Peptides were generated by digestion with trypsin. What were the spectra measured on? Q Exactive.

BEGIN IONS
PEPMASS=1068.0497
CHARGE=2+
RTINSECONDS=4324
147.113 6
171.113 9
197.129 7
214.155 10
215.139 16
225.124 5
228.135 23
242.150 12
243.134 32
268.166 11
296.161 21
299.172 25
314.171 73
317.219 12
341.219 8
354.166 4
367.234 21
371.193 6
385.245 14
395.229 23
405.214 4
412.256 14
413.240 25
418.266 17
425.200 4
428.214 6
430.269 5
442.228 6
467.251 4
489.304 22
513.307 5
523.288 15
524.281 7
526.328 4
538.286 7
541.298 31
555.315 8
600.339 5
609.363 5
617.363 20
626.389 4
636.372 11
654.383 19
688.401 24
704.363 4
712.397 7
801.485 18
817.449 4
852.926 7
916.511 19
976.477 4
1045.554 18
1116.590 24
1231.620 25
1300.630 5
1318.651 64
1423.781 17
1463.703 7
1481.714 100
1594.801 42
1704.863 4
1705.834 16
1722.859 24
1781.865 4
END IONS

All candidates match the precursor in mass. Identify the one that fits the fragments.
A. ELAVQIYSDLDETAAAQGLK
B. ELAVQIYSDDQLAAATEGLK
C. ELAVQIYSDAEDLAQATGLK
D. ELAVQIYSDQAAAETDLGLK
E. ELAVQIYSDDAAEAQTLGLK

C (ELAVQIYSDAEDLAQATGLK). How many b and y ions does each candidate match? 14 for A, 14 for B, 21 for C, 15 for D and 15 for E.

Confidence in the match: 0.99
Ion assignments: 147.113 is y1, 317.219 is y3, 418.266 is y4, 489.304 is y5, 617.363 is y6, 688.401 is y7, 801.485 is y8, 916.511 is y9, 1045.554 is y10, 1116.590 is y11, 1231.620 is y12, 1318.651 is y13, 1481.714 is y14, 1594.801 is y15, 1722.859 is y16, 243.134 is b2, 314.171 is b3, 413.240 is b4, 541.298 is b5, 654.383 is b6, 817.449 is b7, 600.339 is y6-NH3, 1300.630 is y13-H2O, 1463.703 is y14-H2O, 1705.834 is y16-NH3, 852.926 is y16-H2O^2+, 225.124 is b2-H2O, 296.161 is b3-H2O, 395.229 is b4-H2O, 636.372 is b6-H2O, 215.139 is a2, 385.245 is a4, 513.307 is a5, 626.389 is a6, 171.113 is AV internal, 214.155 is QI-CO internal, 228.135 is VQ internal, 242.150 is QI internal, 299.172 is AVQ internal, 341.219 is VQI internal, 405.214 is QIY internal, 412.256 is LAVQ internal, 428.214 is DLAQ internal